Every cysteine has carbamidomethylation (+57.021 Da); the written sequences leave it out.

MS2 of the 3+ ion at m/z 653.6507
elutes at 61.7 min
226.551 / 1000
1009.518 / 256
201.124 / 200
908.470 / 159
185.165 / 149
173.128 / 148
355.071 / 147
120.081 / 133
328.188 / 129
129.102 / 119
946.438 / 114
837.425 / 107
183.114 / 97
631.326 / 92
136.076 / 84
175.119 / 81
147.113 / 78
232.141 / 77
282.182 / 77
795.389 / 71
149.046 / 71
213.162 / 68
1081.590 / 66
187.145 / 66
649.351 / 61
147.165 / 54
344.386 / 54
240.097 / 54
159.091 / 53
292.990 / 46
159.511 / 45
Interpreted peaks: 175.119 = y1 +R, 232.141 = y2 +G, 631.326 = y5 +YHV, 946.438 = y8 +ADE, 213.162 = b2 +VL, 328.188 = b3 +D, 185.165 = a2, 136.076 = immonium Y
Ranked matches:
1. VLDILGGNACADEYHVGR | 90%
PTMs: only the fixed ones
Elemental formula: C83H131N25O28S
Calculated mass: 1957.9316 Da
Precursor mass error: -0.7 ppm
Intensity explained: 20%
Cleavages seen: 6 of 17
Order not shown by the fragments: V1-L2, I4-C10, A11-E13, Y14-V16

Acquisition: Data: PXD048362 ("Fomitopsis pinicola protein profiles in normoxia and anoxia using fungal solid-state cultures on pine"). The specimen is from Fomitopsis pinicola. Enzymatic digestion was performed using trypsin. Measurements were performed with Orbitrap Exploris 480 as the instrument.